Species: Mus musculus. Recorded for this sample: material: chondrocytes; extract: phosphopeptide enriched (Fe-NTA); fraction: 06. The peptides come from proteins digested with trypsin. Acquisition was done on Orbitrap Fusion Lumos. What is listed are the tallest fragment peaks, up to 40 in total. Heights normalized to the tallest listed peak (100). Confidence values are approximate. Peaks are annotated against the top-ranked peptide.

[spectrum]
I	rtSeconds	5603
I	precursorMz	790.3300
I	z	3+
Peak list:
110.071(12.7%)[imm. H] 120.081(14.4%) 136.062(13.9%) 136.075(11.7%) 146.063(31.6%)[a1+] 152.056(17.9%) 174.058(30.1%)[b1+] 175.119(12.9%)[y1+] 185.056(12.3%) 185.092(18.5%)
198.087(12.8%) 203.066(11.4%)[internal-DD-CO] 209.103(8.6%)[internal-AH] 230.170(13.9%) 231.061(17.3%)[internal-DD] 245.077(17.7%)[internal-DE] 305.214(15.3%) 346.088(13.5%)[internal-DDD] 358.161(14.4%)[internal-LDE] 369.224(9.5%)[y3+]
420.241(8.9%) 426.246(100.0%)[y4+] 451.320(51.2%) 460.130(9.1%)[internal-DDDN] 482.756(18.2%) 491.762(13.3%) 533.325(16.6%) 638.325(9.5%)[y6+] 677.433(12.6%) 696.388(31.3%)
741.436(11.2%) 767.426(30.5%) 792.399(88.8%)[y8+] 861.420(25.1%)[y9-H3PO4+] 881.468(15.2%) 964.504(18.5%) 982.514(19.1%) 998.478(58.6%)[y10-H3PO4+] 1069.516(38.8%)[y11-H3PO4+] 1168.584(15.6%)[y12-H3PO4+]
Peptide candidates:
1) [+42.0106]-MDDDNLDELVAHS[+79.9663]PGPDGPPR: secure
Elemental formula: C95H146N27O40PS
Matched intensity: 58%
Backbone bonds with an ion: 6 of 20
Protein's organism: Mus musculus
Order not shown by the fragments: D2-S13, P14-G15, P16-D17